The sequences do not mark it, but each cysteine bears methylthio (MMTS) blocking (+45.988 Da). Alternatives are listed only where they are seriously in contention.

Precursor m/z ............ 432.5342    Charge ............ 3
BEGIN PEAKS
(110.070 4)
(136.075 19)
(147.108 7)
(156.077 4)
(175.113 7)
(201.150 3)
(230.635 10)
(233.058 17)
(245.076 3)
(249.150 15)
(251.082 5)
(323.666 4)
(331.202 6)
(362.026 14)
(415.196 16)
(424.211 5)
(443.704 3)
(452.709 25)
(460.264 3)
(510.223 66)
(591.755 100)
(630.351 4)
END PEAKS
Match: IYDEEADERR (confidence 99%)
Modified residues: none | Precursor error: +1.4 ppm | Bond coverage: 5 of 9 | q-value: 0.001 | Protein match: Apyrase-3 (apy-3, G4WZX9) | Position in protein: 244-253 | Organism: Heligmosomoides polygyrus | Neutral mass: 1294.581 Da
Matched peaks:
m/z 460.264: y3
m/z 230.635: y3²⁺
m/z 323.666: y5²⁺
m/z 452.709: y7²⁺
m/z 510.223: y8²⁺
m/z 591.755: y9²⁺
m/z 443.704: y7-H2O²⁺
m/z 245.076: internal-DE
m/z 136.075: Y immonium

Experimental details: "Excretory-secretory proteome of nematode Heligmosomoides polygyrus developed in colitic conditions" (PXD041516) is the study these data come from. The specimen is from Heligmosomoides polygyrus bakeri. Conditions of this sample: material: excretory-secretory products; time: L4 stage (6 days post infection). The digestion used trypsin. MS instrument: LTQ Orbitrap Elite.